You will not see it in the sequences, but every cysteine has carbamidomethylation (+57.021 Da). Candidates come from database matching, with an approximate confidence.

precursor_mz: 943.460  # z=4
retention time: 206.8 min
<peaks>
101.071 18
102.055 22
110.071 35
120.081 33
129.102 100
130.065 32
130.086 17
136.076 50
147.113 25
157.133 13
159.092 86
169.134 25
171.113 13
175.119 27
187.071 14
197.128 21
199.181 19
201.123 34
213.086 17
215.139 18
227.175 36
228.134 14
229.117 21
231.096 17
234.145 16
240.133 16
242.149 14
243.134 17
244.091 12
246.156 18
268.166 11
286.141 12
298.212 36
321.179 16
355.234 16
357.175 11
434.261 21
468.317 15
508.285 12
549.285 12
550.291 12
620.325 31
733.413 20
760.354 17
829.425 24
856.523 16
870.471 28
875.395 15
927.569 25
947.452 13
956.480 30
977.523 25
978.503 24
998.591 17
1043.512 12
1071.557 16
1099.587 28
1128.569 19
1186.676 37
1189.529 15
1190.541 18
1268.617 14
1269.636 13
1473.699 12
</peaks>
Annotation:
101.071 → immonium Q
102.055 → immonium E
110.071 → immonium H
129.102 → y1-H2O
130.086 → y1-NH3
147.113 → y1
159.092 → immonium W
234.145 → y2
321.179 → y3
434.261 → y4
549.285 → y5
550.291 → y10^2+
620.325 → y6
733.413 → y7
829.425 → b7
870.471 → y8
1043.512 → y18^2+
1071.557 → b9
1099.587 → y10
1128.569 → b10
Matches: {"KIEDLTELEGWEELEDN(+0.98)EKEQITQHIADLSSK": 0.45, "KIEDLTELEGWEELEDNEKEQ(+0.98)ITQHIADLSSK": 0.30, "KIEDLTELEGWEELEDNEKEQITQHIADLSSK isolated at M+1": 0.15}
Protein's organism: Homo sapiens; Precursor neutral mass: 3769.811 Da

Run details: Species sampled: Homo sapiens. Conditions of this sample: material: peripheral blood mononuclear cells; treatment: inflammatory stimulation; extract: nuclear proteins; method: Q Exactive LC-MS/MS. Proteins were subjected to digestion with trypsin. Fragmentation | HCD.